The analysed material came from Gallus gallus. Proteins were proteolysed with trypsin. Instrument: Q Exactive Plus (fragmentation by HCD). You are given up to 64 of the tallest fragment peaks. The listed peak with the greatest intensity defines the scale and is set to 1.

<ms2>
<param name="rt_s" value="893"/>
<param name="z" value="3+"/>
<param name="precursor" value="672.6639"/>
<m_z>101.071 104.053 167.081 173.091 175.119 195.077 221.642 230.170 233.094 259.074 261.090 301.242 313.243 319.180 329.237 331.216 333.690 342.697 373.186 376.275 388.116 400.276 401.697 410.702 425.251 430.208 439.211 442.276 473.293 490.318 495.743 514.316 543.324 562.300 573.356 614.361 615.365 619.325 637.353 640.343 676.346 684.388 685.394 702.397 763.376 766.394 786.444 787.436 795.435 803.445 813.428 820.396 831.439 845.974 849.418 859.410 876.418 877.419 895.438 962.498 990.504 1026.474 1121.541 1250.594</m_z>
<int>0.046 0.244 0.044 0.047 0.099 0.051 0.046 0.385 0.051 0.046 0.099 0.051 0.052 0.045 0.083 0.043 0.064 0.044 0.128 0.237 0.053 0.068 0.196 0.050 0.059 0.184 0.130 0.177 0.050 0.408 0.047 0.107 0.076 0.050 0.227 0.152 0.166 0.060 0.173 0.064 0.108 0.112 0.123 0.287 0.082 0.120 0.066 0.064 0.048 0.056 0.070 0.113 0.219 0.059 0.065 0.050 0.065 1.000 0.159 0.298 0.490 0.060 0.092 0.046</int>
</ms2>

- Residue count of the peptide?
  The peptide is 16 residues long.

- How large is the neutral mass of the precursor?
  Take the m/z, subtract 1.00728, multiply what remains by 3, and you get 2014.970 Da.

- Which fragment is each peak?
  - y1, 376.275
- y2, 490.318
- y3, 637.353
- y3++, 319.180
- y4, 766.394
- y5, 895.438
- y6, 1026.474
- b1, 331.216
- b4, 562.300
- b5, 619.325
- b6, 676.346
- b7, 763.376
- b8, 820.396
- b9, 877.419
- b10, 990.504
- b11, 1121.541
- b12, 1250.594
- y2-NH3, 473.293
- y3-CH4SO, 573.356
- y4-CH4SO, 702.397
- y5-CH4SO, 831.439
- b9-H2O, 859.410
- a9, 849.418
- int(ME-CO), 233.094
- int(ME), 261.090
- imm(M), 104.053
- whole tag, 230.170

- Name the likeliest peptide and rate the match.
  [TMT6plex]-TSSGGGSGGLMEEM[Oxidation]NK[TMT6plex]
Est. probability: 0.99

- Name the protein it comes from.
  Ena/VASP-like protein (EVL, A0A8V0Z381), residues 259 to 274 (not unique: other genes encoding it, 1).